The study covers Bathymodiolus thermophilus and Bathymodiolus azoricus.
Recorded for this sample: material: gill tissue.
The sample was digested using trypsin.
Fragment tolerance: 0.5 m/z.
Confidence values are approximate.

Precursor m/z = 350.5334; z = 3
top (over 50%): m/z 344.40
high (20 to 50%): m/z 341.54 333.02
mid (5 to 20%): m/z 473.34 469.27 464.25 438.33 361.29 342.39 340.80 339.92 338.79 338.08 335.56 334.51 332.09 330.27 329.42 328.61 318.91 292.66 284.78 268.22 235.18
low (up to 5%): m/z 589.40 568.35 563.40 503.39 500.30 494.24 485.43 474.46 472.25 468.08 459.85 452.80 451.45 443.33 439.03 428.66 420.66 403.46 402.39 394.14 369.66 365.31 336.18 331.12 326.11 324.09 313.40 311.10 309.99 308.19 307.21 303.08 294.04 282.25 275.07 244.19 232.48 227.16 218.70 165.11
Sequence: GVHAVVGTPGR
Conf.: strong, 95%
Other contenders: n/a
PTMs: none
Calculated monoisotopic mass: 1048.5778 Da
Error: +0.6 ppm
Bond coverage: 3 of 10
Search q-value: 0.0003
Fragment annotation: y5-H2O++ 235.18, y3 329.42, precursor-H2O+++ 344.40, b10++ or y9-H2O++ 438.33, b5 464.25, y5-H2O 469.27, b6 563.40